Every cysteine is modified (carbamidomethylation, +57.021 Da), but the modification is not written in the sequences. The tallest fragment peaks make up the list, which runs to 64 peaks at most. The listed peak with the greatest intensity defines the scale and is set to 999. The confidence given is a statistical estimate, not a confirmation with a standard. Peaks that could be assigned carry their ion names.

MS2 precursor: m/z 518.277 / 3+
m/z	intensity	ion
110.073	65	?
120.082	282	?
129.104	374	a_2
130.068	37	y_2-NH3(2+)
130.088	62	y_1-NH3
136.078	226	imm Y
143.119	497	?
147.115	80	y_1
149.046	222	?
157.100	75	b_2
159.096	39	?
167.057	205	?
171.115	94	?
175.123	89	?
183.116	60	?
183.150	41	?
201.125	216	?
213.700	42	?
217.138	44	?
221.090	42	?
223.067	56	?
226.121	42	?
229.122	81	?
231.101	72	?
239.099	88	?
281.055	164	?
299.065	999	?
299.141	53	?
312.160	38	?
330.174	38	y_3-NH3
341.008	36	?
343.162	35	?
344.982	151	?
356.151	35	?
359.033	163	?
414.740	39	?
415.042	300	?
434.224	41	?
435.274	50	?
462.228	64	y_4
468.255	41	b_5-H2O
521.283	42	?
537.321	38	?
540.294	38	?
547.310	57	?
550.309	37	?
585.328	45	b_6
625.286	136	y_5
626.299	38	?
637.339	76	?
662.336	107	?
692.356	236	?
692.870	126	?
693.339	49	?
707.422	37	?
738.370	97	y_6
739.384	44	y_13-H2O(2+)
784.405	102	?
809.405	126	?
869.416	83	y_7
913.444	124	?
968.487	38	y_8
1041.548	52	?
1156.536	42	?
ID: GVVTEVVMIYDAEK
P(correct): 98%
Not ruled out: n/a
Chemical formula: C69H113N15O23S
Source protein: DAZ-associated protein 1 (DAZAP1, Q96EP5)
Location: 137-150
Neutral mass: 1551.809 Da

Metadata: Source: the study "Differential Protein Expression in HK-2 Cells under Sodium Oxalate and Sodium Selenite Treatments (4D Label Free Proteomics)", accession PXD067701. The sample is from Homo sapiens. Recorded for this sample: strain: HK-2; material: cells. Protease used: trypsin. Run on Q Exactive, fragmented with HCD.